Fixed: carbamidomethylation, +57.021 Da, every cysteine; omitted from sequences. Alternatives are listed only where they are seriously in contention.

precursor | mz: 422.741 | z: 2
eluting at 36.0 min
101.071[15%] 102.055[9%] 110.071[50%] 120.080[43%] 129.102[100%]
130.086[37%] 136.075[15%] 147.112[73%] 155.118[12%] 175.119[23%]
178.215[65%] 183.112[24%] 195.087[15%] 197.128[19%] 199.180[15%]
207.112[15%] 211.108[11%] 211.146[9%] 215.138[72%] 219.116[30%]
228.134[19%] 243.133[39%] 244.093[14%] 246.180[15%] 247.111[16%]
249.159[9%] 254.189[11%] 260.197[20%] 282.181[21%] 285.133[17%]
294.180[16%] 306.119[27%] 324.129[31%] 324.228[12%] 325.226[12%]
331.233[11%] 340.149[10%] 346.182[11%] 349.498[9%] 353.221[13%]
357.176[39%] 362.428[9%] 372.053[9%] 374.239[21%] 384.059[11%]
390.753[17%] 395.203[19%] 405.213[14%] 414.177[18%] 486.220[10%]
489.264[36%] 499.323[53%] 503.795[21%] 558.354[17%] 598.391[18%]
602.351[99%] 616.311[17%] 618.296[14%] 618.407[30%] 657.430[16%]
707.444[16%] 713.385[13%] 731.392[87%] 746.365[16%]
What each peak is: 147.112 y1+ +K; 246.180 y2+ +V; 374.239 y3+ +Q; 489.264 y4+ +D; 602.351 y5+ +L; 731.392 y6+ +E; 243.133 b2+ +IE; 129.102 y1-H2O+; 130.086 y1-NH3+; 713.385 y6-H2O+; 215.138 a2+; 357.176 internal LDQ; 486.220 internal ELDQ; 101.071 immonium Q; 102.055 immonium E
Putative IDs:
1. IELDQVK (confidence 0.99)
Modified residues: none
Molecular formula: C37H65N9O13
Intensity explained: 41%
Bond coverage: 6 of 6
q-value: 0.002
Source protein: Coiled-coil domain-containing protein 90B, mitochondrial (CCDC90B, Q9GZT6)
Stretches of unproven order: none

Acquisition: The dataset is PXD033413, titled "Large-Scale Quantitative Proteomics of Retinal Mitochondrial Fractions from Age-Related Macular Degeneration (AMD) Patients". Origin (species): Homo sapiens. Conditions of this sample: material: retinal pigment epithelium, organelle-enriched fraction; clinical group: early AMD (Minnesota Grading System stage 2). The protein sample was treated with trypsin for digestion. The peptides were measured on Orbitrap Fusion Lumos.